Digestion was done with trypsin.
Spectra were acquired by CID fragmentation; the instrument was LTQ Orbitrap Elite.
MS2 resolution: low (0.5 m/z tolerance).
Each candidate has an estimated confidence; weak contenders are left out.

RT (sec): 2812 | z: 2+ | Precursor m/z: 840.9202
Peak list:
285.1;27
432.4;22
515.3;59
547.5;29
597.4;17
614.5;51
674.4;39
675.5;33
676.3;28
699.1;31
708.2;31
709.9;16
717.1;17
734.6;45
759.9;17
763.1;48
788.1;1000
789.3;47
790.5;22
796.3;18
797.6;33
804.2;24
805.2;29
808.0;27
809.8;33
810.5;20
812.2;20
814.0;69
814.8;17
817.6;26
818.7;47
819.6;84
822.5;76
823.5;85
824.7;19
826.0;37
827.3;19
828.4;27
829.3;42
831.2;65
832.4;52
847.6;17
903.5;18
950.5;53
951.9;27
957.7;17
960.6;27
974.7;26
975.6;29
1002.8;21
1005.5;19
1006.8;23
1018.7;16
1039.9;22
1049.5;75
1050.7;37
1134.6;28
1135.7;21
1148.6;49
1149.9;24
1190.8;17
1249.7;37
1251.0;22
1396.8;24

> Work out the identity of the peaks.
285.1  b3
432.4  b4
515.3  b5-H2O
547.5  y5
614.5  b6-H2O
699.1  y12 2+
734.6  y13 2+
763.1  y14 2+
950.5  y8
1049.5  y9
1050.7  y9 iso1
1134.6  b10
1135.7  b10 iso1
1148.6  y10
1249.7  y11
1396.8  y12

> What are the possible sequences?
- (+57.02)-VGAFTVVC(+57.02)KDAEEAK (85%)
- other (15%)

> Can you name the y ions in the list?
y5, y8, y9, y10, y11, y12, y13 and y14.

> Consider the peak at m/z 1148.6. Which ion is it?
The identity of the m/z 1148.6 peak is y10: the last 10 residues (VVCKDAEEAK), charge 1+.

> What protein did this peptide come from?
Aspartate aminotransferase, mitochondrial (Got2, P05202), residues 288 to 302.

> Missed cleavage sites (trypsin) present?
1 missed: after K9.